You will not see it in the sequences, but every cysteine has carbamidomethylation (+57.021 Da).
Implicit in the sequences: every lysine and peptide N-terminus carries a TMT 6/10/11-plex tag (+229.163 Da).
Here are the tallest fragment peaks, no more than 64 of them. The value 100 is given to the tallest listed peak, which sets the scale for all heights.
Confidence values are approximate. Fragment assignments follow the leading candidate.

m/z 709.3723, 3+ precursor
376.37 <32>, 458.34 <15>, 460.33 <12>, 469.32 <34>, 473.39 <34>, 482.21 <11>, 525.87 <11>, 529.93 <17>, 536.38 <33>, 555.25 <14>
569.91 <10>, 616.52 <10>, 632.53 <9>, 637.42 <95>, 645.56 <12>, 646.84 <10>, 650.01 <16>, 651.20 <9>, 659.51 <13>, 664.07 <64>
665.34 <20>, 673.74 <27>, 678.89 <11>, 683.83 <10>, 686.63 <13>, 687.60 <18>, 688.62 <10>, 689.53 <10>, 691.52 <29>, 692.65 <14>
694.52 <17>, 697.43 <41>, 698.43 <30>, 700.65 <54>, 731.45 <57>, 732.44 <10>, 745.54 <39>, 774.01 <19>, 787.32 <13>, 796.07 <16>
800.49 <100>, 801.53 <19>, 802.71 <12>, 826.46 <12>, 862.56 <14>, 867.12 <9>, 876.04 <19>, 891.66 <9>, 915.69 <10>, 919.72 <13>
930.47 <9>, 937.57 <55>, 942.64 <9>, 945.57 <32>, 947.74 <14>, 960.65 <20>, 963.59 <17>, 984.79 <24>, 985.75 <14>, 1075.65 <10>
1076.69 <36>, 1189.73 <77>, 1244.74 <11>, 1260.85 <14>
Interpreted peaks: [(376.37, "y1"), (536.38, "y2"), (637.42, "y3"), (800.49, "y4"), (937.57, "y5"), (469.32, "y5^2+"), (525.87, "y6^2+"), (891.66, "y13^2+"), (616.52, "b4"), (731.45, "b5"), (862.56, "b6"), (963.59, "b7"), (1076.69, "b8"), (1189.73, "b9"), (664.07, "b10^2+"), (745.54, "b11^2+"), (796.07, "b12^2+"), (876.04, "b13^2+"), (945.57, "b7-H2O"), (473.39, "b7-H2O^2+"), (529.93, "b8-H2O^2+"), (867.12, "b13-H2O^2+"), (732.44, "b5 M+1"), (801.53, "y4 M+1")]
What it could be:
1. DGLTDMTLLHYTCK: 99%
Mods: only the fixed ones; Elemental formula: C87[13C]8H154N20[15N]2O28S2; Error: -0.1 ppm; Intensity explained: 57%; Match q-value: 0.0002; From protein: CAP-Gly domain-containing linker protein 4 (CLIP4, Q8N3C7); Protein's organism: Homo sapiens; Observed mass: 2125.095 Da; Order taken from the database: G2-T4

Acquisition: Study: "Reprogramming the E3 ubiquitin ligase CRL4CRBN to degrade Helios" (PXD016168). Sample organism: Homo sapiens. Recorded for this sample: run type: fraction series; strain: Jurkat; material: cells; health: T-cell acute lymphoblastic leukemia cell line; time: 4 hours; tmt channels: vehicle (DMSO) x3, ALV1 1 µM, ALV2 1 µM; fraction: 17. Proteins were proteolysed with trypsin. The instrument was Orbitrap Fusion Lumos, and the fragmentation method was CID. MS2 resolution: low (0.5 m/z tolerance).